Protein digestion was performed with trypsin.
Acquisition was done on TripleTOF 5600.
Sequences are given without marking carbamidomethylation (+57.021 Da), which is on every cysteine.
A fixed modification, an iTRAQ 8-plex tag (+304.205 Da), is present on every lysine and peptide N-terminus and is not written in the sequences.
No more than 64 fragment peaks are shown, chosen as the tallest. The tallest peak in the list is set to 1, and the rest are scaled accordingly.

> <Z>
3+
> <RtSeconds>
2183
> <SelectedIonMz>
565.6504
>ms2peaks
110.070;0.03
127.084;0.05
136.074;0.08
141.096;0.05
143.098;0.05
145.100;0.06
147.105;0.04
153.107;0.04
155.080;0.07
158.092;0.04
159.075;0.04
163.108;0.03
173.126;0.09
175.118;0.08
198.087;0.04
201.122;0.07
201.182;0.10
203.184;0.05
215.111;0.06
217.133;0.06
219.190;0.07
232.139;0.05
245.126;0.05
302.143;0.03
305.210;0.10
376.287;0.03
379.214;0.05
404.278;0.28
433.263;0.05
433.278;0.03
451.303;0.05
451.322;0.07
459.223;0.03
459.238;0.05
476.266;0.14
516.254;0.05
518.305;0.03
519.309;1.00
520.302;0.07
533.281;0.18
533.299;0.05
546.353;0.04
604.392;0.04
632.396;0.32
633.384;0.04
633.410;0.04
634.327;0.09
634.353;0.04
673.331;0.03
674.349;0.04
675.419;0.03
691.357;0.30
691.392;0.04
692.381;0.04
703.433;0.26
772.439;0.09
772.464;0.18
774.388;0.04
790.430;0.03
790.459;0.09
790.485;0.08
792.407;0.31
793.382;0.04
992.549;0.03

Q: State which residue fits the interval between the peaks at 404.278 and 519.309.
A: Gap of 115.031 observed, consistent with residue mass 115.027 for aspartate (D).

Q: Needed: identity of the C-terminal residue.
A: Residue: arginine (R).

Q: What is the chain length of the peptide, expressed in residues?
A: Peptide length = 14 residues.

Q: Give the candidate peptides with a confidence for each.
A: VDLASLTGTGPFGR 99%

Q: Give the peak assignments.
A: {"519.31": "b2", "632.40": "b3", "792.41": "y8", "691.36": "y7", "404.28": "b1", "703.43": "b4", "533.28": "y5", "476.27": "y4", "772.44": "b5-18", "634.33": "y6", "790.46": "b5", "175.12": "y1", "201.12": "int. SL", "215.11": "y2-17", "232.14": "y2", "516.25": "y5-17", "459.24": "y4-17", "379.21": "y3", "158.09": "y1-17", "774.39": "y8-18", "604.39": "a3", "159.08": "int. AS", "376.29": "a1", "673.33": "y7-18"}

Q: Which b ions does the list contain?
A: b1, b2, b3, b4 and b5.

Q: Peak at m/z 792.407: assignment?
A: The m/z 792.407 peak is y8, meaning the last 8 residues (TGTGPFGR), charge 1+.

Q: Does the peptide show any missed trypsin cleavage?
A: None were missed.